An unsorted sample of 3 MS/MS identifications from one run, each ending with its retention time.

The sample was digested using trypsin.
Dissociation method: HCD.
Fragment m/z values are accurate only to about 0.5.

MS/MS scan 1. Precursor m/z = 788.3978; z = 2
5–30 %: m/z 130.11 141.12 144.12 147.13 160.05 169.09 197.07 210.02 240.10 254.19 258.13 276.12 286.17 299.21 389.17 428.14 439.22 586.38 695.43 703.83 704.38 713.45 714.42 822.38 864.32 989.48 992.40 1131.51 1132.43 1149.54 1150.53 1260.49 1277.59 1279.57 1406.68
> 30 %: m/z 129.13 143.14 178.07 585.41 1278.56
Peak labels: y1 at 147.13, y2 at 276.12, y3 at 389.17, y5 at 585.41, y6 at 713.45, y10 at 1277.59, y11^2+ at 703.83, b2 at 299.21, b3 at 428.14, y1-H2O at 129.13, y2-H2O at 258.13, y6-H2O at 695.43, y9-NH3 at 1131.51, y10-NH3 at 1260.49, a1 at 143.14, y9-NH3 iso1 at 1132.43
Potential peptides:
* [+57.0215]-LKEC[+57.0215]C[+57.0215]DKPVLEK - strong, 85%
* something else - very weak, 15%
RT: 26.4 min

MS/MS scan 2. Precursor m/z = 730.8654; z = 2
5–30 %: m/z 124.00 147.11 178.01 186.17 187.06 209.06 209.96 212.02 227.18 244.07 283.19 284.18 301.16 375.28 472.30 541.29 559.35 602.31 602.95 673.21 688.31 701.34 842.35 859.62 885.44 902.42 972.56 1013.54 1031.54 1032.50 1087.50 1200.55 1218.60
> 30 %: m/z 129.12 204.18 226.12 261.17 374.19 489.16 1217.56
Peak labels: y1 at 147.11, y2 at 204.18, y3 at 261.17, y4 at 374.19, y5 at 489.16, y6 at 602.31, y7 at 701.34, y9 at 902.42, y10 at 1031.54, y12 at 1217.56, b2 at 244.07, b3 at 301.16, b5 at 559.35, b6 at 673.21, b9 at 972.56, b10 at 1087.50, y1-H2O at 129.12, y2-H2O at 186.17, y5-NH3 at 472.30, y9-NH3 at 885.44, y10-H2O at 1013.54, b2-H2O at 226.12, b3-H2O at 283.19, b5-H2O at 541.29, b8-NH3 at 842.35, y4 iso1 at 375.28, y10 iso1 at 1032.50, y12 iso1 at 1218.60
Potential peptides:
* DKGEENSVIDLGGK - very strong, 99%
RT: 38.6 min

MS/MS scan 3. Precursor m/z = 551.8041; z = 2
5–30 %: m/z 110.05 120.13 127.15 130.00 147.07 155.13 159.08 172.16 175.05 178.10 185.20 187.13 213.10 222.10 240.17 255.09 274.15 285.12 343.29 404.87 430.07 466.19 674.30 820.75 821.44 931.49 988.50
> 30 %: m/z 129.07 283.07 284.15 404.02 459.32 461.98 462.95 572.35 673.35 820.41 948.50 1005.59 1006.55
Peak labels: y1 at 175.05, y4 at 459.32, y5 at 572.35, y6 at 673.35, y7 at 820.41, y8 at 948.50, y9 at 1005.59, b2 at 155.13, b3 at 283.07, b4 at 430.07, y8-NH3 at 931.49, y9-NH3 at 988.50, a2 at 127.15, a3 at 255.09, imm F at 120.13, y6 iso1 at 674.30, y9 iso1 at 1006.55
Potential peptides:
* PGQFTLGNIR - very strong, 99%
RT: 50.7 min